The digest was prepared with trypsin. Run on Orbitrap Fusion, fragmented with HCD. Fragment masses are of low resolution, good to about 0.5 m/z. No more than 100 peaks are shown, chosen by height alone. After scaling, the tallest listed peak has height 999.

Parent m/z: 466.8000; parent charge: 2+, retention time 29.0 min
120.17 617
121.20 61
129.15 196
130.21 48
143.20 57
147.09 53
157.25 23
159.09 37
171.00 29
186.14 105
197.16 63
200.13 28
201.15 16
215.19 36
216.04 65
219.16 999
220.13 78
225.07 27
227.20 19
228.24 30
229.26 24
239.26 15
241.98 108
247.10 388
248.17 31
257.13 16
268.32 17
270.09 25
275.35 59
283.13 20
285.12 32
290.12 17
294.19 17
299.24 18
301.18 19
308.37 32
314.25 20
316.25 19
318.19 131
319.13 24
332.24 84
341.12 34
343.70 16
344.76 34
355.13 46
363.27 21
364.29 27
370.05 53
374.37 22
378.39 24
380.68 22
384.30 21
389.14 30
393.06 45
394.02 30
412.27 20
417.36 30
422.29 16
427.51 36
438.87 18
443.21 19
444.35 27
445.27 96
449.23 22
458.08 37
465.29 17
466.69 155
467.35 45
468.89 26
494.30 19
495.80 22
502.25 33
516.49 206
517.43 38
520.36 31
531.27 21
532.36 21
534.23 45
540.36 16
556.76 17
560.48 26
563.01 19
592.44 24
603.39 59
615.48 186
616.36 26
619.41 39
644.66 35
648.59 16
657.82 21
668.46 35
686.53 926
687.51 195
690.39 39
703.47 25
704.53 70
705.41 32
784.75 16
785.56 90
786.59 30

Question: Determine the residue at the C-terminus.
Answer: It is lysine (K).

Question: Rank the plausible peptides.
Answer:
  FVAVALGKK: 99%

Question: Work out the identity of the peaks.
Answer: 129.15 y(1)-18, 147.09 y(1), 219.16 a(2), 247.10 b(2), 275.35 y(2), 318.19 b(3), 332.24 y(3), 417.36 b(4), 445.27 y(4), 516.49 y(5), 517.43 y(5) 13C, 615.48 y(6), 616.36 y(6) 13C, 686.53 y(7), 687.51 y(7) 13C, 785.56 y(8)

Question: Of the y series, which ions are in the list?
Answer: y1, y2, y3, y4, y5, y6, y7 and y8.

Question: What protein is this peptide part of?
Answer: Probable periplasmic serine endoprotease DegP-like (degP, A0A1P8QMN7), residues 493 to 501 (not unique: other genes encoding it, 1).

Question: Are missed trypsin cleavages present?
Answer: Missed cleavages: 1; C-terminal to K8.